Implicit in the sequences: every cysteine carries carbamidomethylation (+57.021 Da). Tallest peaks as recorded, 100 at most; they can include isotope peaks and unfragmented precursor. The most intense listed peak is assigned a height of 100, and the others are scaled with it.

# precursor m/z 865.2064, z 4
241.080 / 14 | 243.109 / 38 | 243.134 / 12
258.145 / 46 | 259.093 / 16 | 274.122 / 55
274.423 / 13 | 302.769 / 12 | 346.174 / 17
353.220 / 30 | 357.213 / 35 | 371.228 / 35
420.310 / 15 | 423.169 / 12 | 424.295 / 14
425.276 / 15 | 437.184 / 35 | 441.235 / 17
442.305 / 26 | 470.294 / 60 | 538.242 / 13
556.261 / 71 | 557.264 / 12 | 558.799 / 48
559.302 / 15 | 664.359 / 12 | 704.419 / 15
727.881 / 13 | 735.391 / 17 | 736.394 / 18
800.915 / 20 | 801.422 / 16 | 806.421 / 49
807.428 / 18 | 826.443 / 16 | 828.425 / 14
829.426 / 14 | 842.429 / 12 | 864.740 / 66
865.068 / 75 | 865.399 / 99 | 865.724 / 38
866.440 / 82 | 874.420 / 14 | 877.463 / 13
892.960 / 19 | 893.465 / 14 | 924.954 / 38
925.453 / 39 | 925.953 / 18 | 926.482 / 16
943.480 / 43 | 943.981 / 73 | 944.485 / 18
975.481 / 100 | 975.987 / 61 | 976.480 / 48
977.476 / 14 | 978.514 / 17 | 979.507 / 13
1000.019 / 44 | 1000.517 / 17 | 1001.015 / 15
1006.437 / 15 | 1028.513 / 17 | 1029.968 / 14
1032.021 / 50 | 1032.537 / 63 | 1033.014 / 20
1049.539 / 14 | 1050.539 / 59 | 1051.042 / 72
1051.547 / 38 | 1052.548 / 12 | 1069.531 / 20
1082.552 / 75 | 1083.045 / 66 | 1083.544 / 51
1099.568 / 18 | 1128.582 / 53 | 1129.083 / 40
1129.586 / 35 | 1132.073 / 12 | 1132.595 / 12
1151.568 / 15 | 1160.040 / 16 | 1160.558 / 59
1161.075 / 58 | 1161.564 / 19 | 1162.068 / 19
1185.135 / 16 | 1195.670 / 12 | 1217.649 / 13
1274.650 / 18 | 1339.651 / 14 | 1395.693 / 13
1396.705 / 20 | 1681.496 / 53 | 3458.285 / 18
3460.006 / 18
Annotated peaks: 704.42: y5, 558.80: y8²⁺, 736.39: y11²⁺, 800.92: y12²⁺, 874.42: y13²⁺, 924.95: y14²⁺, 975.48: y15²⁺, 1032.02: y16²⁺, 1082.55: y17²⁺, 1132.07: y18²⁺, 1274.65: y21²⁺, 1395.69: y23²⁺, 371.23: b4, 470.29: b5, 1195.67: b12, 1099.57: y8-NH3, 727.88: y11-NH3²⁺, 842.43: y13-CH4SO²⁺, 892.96: y14-CH4SO²⁺, 943.48: y15-CH4SO²⁺, 1000.02: y16-CH4SO²⁺, 1050.54: y17-CH4SO²⁺, 1151.57: y19-H2O²⁺, 353.22: b4-H2O, 442.31: a5, 258.15: int TGV, 441.24: int PTLE, 556.26: int PTLED, 557.26: int PTLED M+1, 559.30: y8²⁺ M+1, 801.42: y12²⁺ M+1, 893.47: y14-CH4SO²⁺ M+1, 925.45: y14²⁺ M+1, 925.95: y14²⁺ M+2, 943.98: y15-CH4SO²⁺ M+1, 944.49: y15-CH4SO²⁺ M+2, 975.99: y15²⁺ M+1, 1000.52: y16-CH4SO²⁺ M+1, 1001.02: y16-CH4SO²⁺ M+2, 1051.04: y17-CH4SO²⁺ M+1, 1051.55: y17-CH4SO²⁺ M+2, 1083.05: y17²⁺ M+1, 1083.54: y17²⁺ M+2
Candidate: VLTGVPTLEDLGVTLTTM(ox)EQQVPWELRPYR (0.99)
PTMs: oxidation on M18
Chemical formula: C155H249N39O48S
Calculated monoisotopic mass: 3456.7963 Da
Mass error: +0.1 ppm
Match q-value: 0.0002
Residues the ladder does not order: V1-G4, P6-T7, L8-E9, D10-G12, Q20-V22, P23-E25, L26-R30

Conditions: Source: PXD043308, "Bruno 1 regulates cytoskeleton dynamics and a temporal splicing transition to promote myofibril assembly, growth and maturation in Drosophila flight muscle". Taxon: Drosophila melanogaster. Recorded for this sample: material: flight muscle. Digestion: trypsin. Fragmentation by HCD; spectra measured on Q Exactive HF.